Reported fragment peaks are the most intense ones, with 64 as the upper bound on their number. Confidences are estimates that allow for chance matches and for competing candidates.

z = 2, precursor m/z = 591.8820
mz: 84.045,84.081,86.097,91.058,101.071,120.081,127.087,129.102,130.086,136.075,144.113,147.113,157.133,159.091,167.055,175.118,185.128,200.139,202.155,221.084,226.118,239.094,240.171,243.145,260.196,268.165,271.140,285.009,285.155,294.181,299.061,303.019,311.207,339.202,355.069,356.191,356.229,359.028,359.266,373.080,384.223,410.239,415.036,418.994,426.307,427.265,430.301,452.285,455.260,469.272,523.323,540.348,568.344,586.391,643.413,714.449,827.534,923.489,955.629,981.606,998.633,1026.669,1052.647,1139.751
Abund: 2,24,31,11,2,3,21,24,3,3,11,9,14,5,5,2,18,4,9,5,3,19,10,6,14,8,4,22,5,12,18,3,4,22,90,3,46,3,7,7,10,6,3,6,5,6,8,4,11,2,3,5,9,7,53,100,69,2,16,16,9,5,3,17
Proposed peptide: LAK[Carbamyl]LAGGVAVIK
Assignment confidence: fairly confident
Alternative assignments: none found
Modifications: carbamylation on K3
Elemental formula: C54H99N15O14
Calculated monoisotopic mass: 1181.7496 Da
Precursor error: -0.1 ppm
Share of listed intensity explained: 57%
Species: Pseudomonas aeruginosa
Neutral mass: 1181.749 Da
Stretches of unproven order: L1-A2, G7-V8
Matched peaks: 84.081 -> imm K-NH3, 86.097 -> imm L/I, 129.102 -> y1-H2O, 130.086 -> y1-NH3, 147.113 -> y1, 157.133 -> a2, 185.128 -> b2, 243.145 -> AK[Carbamyl] internal, 260.196 -> y2, 285.155 -> AGGV internal, 339.202 -> b3-NH3, 356.229 -> b3, 359.266 -> y3, 427.265 -> AK[Carbamyl]LA internal, 430.301 -> y4, 452.285 -> b4-NH3, 523.323 -> b5-NH3, 540.348 -> b5, 586.391 -> y6, 643.413 -> y7, 714.449 -> y8, 827.534 -> y9, 981.606 -> y10-NH3, 998.633 -> y10, 1052.647 -> y11-NH3

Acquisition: Taxonomy: Pseudomonas aeruginosa BWHPSA046. Experimental condition: strain: PAO1; material: total cell lysate; extract: streptavidin enrichment of desthiobiotin-clicked proteins. Cleaved with trypsin. The instrument was Q Exactive Plus. The peak lists were processed by MaxQuant, which moves fragments of known charge to their 1+ m/z.